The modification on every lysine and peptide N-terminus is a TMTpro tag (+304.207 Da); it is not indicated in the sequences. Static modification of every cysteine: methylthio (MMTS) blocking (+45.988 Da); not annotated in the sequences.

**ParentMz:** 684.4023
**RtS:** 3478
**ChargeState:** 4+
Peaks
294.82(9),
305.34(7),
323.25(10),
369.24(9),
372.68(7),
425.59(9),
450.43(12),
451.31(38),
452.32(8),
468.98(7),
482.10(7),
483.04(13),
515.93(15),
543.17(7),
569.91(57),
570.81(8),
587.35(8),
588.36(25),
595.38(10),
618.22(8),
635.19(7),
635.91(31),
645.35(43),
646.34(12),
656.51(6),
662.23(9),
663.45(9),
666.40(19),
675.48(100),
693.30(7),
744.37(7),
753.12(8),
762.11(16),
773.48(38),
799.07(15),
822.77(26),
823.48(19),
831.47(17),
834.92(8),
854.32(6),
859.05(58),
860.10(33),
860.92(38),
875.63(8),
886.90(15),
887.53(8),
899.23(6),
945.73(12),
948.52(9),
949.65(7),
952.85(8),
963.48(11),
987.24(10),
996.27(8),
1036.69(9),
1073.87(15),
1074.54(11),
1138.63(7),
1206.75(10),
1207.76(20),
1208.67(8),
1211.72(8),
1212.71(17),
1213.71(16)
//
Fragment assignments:
m/z 675.48: b7(2+)
m/z 569.91: b5(2+)
m/z 645.35: y3
m/z 773.48: b9(2+)
m/z 451.31: y1
m/z 635.91: y9-H2O(2+)
m/z 588.36: y2
m/z 1207.76: a6
m/z 823.48: b10(2+)
m/z 831.47: y5
m/z 799.07: y12(2+)
m/z 886.90: b11(2+)
m/z 646.34: y3 isotope
m/z 1074.54: b15(2+)
m/z 987.24: b13-H2O(2+)
m/z 595.38: y8(2+)
m/z 323.25: y3(2+)
m/z 369.24: b1(2+)
m/z 1036.69: b14-H2O(2+)
m/z 294.82: y2(2+)
m/z 952.85: b12(2+)
m/z 452.32: y1 isotope
m/z 996.27: b13(2+)
m/z 744.37: y4
m/z 372.68: y4(2+)
m/z 693.30: y10(2+)
m/z 1138.63: b5
What it could be:
1) KISSNPNPVVQMSVGHK (99%)
PTMs: only the fixed ones; Theoretical neutral mass: 2733.5781 Da; Intensity explained: 53%; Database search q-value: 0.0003; Stretches of unproven order: I2-N5, P6-N7, P8-V9

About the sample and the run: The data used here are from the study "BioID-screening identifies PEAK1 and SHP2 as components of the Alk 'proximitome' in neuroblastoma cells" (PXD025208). The sample analysed here came from Homo sapiens. Sample conditions: strain: neuroblastoma cell line expressing inducible ALK-BirA*; material: cells; extract: streptavidin pull-down of biotinylated proteins. Enzymatic digestion was performed using trypsin. Instrument: Orbitrap Fusion Lumos, CID. Expect fragment mass errors of up to 0.5 m/z.